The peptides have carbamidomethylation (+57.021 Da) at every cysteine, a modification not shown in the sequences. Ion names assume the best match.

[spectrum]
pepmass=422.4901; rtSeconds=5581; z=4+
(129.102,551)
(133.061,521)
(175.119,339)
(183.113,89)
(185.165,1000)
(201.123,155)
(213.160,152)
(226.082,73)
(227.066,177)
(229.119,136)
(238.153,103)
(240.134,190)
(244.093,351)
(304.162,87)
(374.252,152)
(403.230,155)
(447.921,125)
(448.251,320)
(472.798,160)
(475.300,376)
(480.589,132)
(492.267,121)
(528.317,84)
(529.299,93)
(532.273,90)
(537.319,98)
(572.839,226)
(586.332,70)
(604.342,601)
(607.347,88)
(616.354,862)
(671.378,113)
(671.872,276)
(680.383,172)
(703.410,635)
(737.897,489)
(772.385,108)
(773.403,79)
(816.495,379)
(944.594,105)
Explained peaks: 185.165 = a2+ | 616.354 = y11++ | 703.410 = y6+ | 604.342 = y5+ | 737.897 = y13++ | 816.495 = y7+ | 475.300 = y4+ | 244.093 = int DQ | 175.119 = y1+ | 671.872 = y12-NH3++ | 572.839 = y10++ | 680.383 = y12++ | 472.798 = y8++ | 201.123 = int ID-CO | 213.160 = b2+ | 374.252 = y3+ | 229.119 = int ID | 492.267 = y13+++ | 671.378 = y12-H2O++ | 944.594 = y8+ | 238.153 = y4++ | 537.319 = y9++ | 607.347 = y11-H2O++ | 528.317 = y9-H2O++ | 586.332 = y5-H2O+
Sequences that fit:
#1 VIDQSAEKIVETAKR	very high
Molecular formula: C72H127N21O25; Theoretical neutral mass: 1685.9312 Da; Share of listed intensity explained: 72%; Cleavages seen: 12 of 14; Protein match: Small ribosomal subunit protein uS10 (rpsJ, Q931G5); Position in protein: 17-31; Species: Staphylococcus aureus; Measured neutral mass: 1685.931 Da

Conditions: Species: Staphylococcus aureus. The sample: material: cytoplasmic proteins; method: label-free nanoLC-MS/MS. Digestion: trypsin.